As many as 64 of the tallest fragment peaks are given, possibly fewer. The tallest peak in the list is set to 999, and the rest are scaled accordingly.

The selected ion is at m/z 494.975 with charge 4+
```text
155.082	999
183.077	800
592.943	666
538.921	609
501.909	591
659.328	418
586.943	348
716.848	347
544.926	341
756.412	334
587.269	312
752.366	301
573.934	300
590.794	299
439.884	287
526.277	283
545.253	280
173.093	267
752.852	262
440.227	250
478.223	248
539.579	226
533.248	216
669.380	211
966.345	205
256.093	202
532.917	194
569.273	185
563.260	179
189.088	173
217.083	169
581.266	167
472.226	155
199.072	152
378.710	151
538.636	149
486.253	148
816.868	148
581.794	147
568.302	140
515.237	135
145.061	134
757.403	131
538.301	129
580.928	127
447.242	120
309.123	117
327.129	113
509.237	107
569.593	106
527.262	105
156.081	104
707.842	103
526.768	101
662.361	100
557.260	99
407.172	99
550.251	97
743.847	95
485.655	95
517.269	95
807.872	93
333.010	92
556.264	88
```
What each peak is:
m/z 669.380: y6
m/z 756.412: y7
m/z 378.710: y7++
m/z 447.242: y8++
m/z 526.277: y10++
m/z 590.794: y11++
m/z 659.328: y12++
m/z 439.884: y12+++
m/z 716.848: y13++
m/z 478.223: y13+++
m/z 752.366: y14++
m/z 501.909: y14+++
m/z 816.868: y15++
m/z 544.926: y15+++
m/z 573.934: y16+++
m/z 592.943: y17+++
m/z 517.269: y10-H2O++
m/z 581.794: y11-H2O++
m/z 707.842: y13-H2O++
m/z 743.847: y14-NH3++
m/z 807.872: y15-H2O++
m/z 183.077: b2-H2O
m/z 327.129: b4-H2O
m/z 173.093: a2
m/z 145.061: internal GS
m/z 189.088: internal ST
m/z 199.072: internal SE-H2O
m/z 217.083: internal SE
Best hit: EAGSEADHEGTHSTKRGHA - high, 99%
Modifications: none
Share of listed intensity explained: 51%
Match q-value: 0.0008
Order taken from the database: E1-A2, G10-T11, T14-A19

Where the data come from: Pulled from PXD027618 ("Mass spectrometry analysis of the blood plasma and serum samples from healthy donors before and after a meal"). Sample organism: Homo sapiens. Conditions of this sample: material: blood serum; clinical group: healthy; extract: endogenous peptides (below 10 kDa ultrafiltrate, C18 desalted). Digestion protocol: none (no protease). Instrument of acquisition: Q Exactive HF.